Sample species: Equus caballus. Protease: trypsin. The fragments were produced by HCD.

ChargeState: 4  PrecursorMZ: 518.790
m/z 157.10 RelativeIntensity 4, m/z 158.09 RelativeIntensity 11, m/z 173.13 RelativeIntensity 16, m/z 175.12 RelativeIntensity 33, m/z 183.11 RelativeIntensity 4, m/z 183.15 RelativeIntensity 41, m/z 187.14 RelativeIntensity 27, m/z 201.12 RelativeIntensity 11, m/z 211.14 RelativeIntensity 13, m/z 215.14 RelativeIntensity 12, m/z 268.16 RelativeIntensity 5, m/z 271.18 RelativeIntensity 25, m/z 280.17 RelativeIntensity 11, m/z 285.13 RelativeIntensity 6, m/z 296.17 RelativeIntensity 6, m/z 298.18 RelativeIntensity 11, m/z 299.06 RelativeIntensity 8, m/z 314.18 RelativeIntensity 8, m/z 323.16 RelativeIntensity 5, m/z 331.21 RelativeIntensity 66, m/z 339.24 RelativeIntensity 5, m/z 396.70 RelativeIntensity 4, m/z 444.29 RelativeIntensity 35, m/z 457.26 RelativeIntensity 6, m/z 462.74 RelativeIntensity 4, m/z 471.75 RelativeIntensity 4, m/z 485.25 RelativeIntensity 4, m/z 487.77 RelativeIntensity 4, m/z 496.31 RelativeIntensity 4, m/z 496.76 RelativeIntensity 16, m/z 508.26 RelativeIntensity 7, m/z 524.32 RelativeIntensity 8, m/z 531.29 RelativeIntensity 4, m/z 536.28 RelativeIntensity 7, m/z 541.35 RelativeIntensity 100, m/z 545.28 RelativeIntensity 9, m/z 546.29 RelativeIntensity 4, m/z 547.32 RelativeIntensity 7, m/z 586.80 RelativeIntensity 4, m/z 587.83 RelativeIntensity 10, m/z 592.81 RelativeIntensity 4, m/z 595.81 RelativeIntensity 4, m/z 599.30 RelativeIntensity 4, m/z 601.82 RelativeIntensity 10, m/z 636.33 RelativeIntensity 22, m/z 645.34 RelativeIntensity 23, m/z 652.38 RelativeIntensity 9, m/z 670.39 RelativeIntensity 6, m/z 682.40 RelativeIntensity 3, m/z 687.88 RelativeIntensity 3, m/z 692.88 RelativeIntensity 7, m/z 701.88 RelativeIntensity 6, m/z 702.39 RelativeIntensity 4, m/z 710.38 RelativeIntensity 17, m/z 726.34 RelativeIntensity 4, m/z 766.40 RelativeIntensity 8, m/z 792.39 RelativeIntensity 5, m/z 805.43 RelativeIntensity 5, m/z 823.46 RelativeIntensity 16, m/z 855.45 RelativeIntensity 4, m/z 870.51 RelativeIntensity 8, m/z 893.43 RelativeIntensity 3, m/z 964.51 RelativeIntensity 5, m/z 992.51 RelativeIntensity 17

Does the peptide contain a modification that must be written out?
No, there is none to report.

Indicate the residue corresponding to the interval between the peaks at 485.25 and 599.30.
Measured gap 114.05 versus residue mass 114.04: a match to asparagine (N).

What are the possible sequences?
VTFHNKGAHPLSIEPIGVR (99%)

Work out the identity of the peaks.
157.10 int. GV, 158.09 y1-17, 173.13 a2, 175.12 y1, 183.11 b2-18, 183.15 int. PL-28, 201.12 b2, 211.14 int. PL, 268.16 int. PIG, 271.18 y5^2, 280.17 int. PLS-18, 285.13 int. FH, 298.18 int. PLS, 314.18 y3-17, 331.21 y3, 444.29 y4, 457.26 a4, 485.25 b4, 496.76 b9^2, 524.32 y5-17, 536.28 b10-18^2, 541.35 y5, 545.28 b10^2, 592.81 b11-18^2, 599.30 b5, 601.82 b11^2, 636.33 b12-18^2, 645.34 b12^2, 652.38 y6-18, 670.39 y6, 692.88 b13-18^2, 701.88 b13^2, 766.40 b14^2, 855.45 b8, 870.51 y8, 964.51 a9, 992.51 b9